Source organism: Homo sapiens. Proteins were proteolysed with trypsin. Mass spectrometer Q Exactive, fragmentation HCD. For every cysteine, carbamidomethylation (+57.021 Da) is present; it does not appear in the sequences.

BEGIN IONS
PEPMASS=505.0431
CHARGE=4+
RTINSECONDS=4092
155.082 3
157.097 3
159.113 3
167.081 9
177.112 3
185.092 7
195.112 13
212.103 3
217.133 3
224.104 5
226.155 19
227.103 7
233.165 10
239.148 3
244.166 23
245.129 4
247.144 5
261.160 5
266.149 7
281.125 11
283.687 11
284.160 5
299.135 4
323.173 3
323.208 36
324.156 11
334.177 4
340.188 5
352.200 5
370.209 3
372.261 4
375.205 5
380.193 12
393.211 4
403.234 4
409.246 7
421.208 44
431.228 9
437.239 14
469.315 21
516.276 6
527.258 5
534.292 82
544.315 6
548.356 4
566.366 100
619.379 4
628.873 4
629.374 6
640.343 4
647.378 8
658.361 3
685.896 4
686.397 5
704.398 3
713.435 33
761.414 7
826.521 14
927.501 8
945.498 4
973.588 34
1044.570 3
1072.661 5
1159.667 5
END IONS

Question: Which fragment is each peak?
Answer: 244.166: y2, 372.261: y3, 469.315: y4, 566.366: y5, 283.687: y5^2, 713.435: y6, 826.521: y7, 973.588: y8, 1072.661: y9, 628.873: y11^2, 685.896: y13^2, 195.112: b2, 421.208: b4, 534.292: b5, 647.378: b6, 704.398: b7, 761.414: b8, 945.498: b10, 1044.570: b11, 226.155: y2-H2O, 516.276: b5-H2O, 629.374: b6-H2O, 927.501: b10-H2O, 393.211: a4, 619.379: a6, 155.082: int GP, 157.097: int PS-CO, 167.081: int PS-H2O, 185.092: int PS, 212.103: int GGP, 217.133: int FP-CO, 227.103: int PE, 233.165: int FI-CO, 245.129: int FP, 247.144: int VF, 261.160: int FI, 266.149: int PSV-H2O, 284.160: int PSV, 299.135: int GGPS, 323.208: int PPK, 324.156: int PPE, 334.177: int SVF, 340.188: int PEL, 431.228: int PSVF, 437.239: int PPEL, 544.315: int PSVFI, 686.397: y13^2 M+1

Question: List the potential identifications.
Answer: PPPELLGGPSVFIFPPKPK
Posterior probability: 99%
Close rivals: -